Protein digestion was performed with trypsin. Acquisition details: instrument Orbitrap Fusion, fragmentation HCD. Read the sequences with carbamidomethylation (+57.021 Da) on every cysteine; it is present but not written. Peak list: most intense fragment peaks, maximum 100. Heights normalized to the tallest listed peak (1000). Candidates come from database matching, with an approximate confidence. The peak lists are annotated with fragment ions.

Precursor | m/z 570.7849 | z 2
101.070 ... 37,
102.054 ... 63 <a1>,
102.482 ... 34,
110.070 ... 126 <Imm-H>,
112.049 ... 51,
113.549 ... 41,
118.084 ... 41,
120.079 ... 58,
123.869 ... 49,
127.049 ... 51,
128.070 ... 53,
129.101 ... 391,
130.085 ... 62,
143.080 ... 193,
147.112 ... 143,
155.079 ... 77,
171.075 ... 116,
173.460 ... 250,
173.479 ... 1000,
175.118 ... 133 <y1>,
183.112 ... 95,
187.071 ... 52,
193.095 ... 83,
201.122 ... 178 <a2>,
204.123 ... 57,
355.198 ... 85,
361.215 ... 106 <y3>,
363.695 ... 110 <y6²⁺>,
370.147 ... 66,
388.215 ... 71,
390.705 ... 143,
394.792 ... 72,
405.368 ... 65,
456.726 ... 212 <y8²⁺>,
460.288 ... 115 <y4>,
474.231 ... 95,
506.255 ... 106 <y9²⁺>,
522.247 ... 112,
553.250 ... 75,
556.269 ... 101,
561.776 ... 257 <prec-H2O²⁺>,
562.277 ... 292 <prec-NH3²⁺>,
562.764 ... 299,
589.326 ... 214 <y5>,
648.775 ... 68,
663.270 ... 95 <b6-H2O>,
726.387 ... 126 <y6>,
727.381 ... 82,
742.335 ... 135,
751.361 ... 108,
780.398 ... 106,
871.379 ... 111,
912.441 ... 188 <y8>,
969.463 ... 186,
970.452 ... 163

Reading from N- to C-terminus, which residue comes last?
The residue is arginine (R).

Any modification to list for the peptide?
No reportable modification.

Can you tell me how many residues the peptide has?
Length: 10 residues.

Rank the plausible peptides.
EVGEHEVSVR
Assignment confidence: 99%

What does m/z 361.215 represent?
That peak, m/z 361.215, is y3: the last 3 residues (SVR), charge 1+.

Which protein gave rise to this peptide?
Filamin-C (H4Q32_018069, A0ABQ8LBE8), residues 2035 to 2044 (other genes whose proteins hold it: 1).

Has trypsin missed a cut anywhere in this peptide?
No missed cleavages.

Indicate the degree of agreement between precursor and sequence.
Error in ppm: -1.6 (calculated m/z 570.7858).